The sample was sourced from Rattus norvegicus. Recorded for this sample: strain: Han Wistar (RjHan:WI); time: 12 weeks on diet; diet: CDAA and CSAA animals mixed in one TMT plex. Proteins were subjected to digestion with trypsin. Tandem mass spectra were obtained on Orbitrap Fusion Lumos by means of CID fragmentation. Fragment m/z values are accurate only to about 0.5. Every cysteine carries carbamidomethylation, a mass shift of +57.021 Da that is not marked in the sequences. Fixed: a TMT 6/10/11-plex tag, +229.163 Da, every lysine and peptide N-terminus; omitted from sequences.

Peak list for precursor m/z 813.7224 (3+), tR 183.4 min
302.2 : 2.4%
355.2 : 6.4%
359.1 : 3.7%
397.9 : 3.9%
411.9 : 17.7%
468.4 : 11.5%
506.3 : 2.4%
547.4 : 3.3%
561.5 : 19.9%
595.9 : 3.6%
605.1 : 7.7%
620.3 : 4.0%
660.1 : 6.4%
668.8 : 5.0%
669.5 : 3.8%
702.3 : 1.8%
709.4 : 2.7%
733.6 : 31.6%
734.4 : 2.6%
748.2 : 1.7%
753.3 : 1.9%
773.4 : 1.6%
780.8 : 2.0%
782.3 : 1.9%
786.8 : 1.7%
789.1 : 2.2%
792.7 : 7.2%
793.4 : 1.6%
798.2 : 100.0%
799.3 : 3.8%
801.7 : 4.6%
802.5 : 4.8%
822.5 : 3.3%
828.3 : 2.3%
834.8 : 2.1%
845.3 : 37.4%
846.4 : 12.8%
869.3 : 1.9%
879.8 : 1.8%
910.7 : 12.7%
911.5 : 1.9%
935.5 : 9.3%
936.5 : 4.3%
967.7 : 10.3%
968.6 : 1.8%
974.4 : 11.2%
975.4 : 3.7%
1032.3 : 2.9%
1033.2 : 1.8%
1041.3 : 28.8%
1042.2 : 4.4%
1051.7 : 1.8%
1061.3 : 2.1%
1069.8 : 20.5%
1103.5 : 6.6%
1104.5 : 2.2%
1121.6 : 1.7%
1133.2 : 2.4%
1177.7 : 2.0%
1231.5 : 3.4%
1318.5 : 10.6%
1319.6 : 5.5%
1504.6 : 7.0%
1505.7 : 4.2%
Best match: HVQDIIWSQEEPQNM[+15.9949]GPW
Confidence in the match: high
Calculated monoisotopic mass: 2438.1528 Da
Mass error: -3.0 ppm
Bonds covered: 12 of 17
Source protein: 2-oxoadipate dehydrogenase complex component E1 (Dhtkd1, Q4KLP0)
Location: 855-872
Species: Rattus norvegicus
Observed mass: 2438.145 Da
Peptide ends: one end was not made by the enzyme
Peak assignments: 798.2: b11++; 845.3: y7; 733.6: b10++; 1041.3: b15++; 1069.8: b16++; 561.5: b7++; 411.9: b5++; 910.7: b13++; 468.4: b6++; 974.4: y8; 1318.5: y11; 967.7: b14++; 935.5: b6; 1504.6: y12; 1103.5: y9; 355.2: b4++; 1319.6: y11 isotope; 668.8: b9++; 936.5: b6 isotope; 1505.7: y12 isotope; 620.3: y5; 359.1: y3; 975.4: y8 isotope; 1231.5: y10; 822.5: b5; 709.4: b4; 302.2: y2; 506.3: y4; 828.3: y7-NH3; 1104.5: y9 isotope; 789.1: b11-H2O++; 1121.6: b7